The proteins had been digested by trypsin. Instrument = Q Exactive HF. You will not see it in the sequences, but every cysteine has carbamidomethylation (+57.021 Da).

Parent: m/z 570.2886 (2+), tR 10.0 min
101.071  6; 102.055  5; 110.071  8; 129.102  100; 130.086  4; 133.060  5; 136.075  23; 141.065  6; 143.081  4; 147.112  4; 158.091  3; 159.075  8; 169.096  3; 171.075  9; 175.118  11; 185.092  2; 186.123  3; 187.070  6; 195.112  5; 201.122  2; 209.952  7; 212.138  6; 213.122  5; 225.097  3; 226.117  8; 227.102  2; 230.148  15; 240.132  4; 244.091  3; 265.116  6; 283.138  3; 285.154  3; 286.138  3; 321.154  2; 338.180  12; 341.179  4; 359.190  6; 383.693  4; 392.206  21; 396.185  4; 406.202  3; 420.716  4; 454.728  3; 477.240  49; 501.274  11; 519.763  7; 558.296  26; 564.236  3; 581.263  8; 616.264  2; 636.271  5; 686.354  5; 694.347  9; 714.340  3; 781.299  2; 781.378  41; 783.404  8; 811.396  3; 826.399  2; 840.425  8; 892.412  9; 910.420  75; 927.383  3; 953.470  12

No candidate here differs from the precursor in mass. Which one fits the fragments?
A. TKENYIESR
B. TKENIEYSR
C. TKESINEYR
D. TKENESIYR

C
Counting the matched b and y ions gives 6 for A, 6 for B, 9 for C and 7 for D.

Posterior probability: 99%
Peak assignments:
- y7, 910.420
- y6, 781.378
- immonium Y, 136.075
- b2, 230.148
- y2, 338.180
- y1, 175.118
- y7-H2O, 892.412
- y5, 694.347
- y4, 581.263
- y8 2+, 519.763
- b3, 359.190
- b2-H2O, 212.138
- immonium E, 102.055
- b2-NH3, 213.122
- b3-H2O, 341.179
- y1-NH3, 158.091
- y4-NH3, 564.236
- y2-NH3, 321.154